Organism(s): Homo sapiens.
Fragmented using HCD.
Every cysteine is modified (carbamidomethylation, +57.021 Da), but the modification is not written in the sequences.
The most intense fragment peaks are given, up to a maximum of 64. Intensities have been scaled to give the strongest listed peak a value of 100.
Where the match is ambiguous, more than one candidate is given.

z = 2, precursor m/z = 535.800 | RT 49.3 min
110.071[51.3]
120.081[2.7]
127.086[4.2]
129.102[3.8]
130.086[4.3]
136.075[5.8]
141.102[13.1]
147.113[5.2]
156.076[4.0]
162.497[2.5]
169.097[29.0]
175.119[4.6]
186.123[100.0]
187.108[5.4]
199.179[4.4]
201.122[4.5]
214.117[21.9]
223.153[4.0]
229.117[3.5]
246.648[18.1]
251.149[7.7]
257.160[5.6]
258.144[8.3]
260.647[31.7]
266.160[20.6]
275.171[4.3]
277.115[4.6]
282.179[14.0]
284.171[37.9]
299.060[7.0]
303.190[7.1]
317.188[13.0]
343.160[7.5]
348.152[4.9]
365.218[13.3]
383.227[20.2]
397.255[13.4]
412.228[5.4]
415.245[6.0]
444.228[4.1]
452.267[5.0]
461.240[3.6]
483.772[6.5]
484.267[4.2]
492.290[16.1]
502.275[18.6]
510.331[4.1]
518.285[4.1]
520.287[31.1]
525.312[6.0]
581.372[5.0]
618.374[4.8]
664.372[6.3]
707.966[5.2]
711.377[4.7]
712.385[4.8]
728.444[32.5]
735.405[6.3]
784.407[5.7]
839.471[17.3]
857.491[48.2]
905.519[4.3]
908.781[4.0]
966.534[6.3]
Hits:
1. NVEFALIHK: high
PTMs: none
Explained intensity: 52%
Protein: Ribose-phosphate pyrophosphokinase 2 (PRPS2, P11908)
Protein positions: 186-194
Protein's organism: Homo sapiens
Precursor neutral mass: 1069.585 Da
Peaks accounted for:
110.071[51.3] Imm-H
120.081[2.7] Imm-F
127.086[4.2] none
129.102[3.8] y1-H2O
130.086[4.3] y1-NH3
136.075[5.8] none
141.102[13.1] none
147.113[5.2] y1
156.076[4.0] none
162.497[2.5] none
169.097[29.0] none
175.119[4.6] none
186.123[100.0] a2
187.108[5.4] none
199.179[4.4] none
201.122[4.5] internal VE-CO
214.117[21.9] b2
223.153[4.0] internal IH-CO
229.117[3.5] internal VE
246.648[18.1] none
251.149[7.7] internal IH
257.160[5.6] none
258.144[8.3] none
260.647[31.7] none
266.160[20.6] y2-H2O
275.171[4.3] none
277.115[4.6] internal EF
282.179[14.0] none
284.171[37.9] y2
299.060[7.0] none
303.190[7.1] none
317.188[13.0] none
343.160[7.5] b3
348.152[4.9] internal EFA
365.218[13.3] none
383.227[20.2] none
397.255[13.4] y3
412.228[5.4] none
415.245[6.0] none
444.228[4.1] none
452.267[5.0] none
461.240[3.6] internal EFAL
483.772[6.5] none
484.267[4.2] none
492.290[16.1] none
502.275[18.6] none
510.331[4.1] none
518.285[4.1] none
520.287[31.1] none
525.312[6.0] none
581.372[5.0] y5
618.374[4.8] none
664.372[6.3] none
707.966[5.2] none
711.377[4.7] none
712.385[4.8] none
728.444[32.5] y6
735.405[6.3] none
784.407[5.7] none
839.471[17.3] y7-H2O
857.491[48.2] y7
905.519[4.3] none
908.781[4.0] none
966.534[6.3] none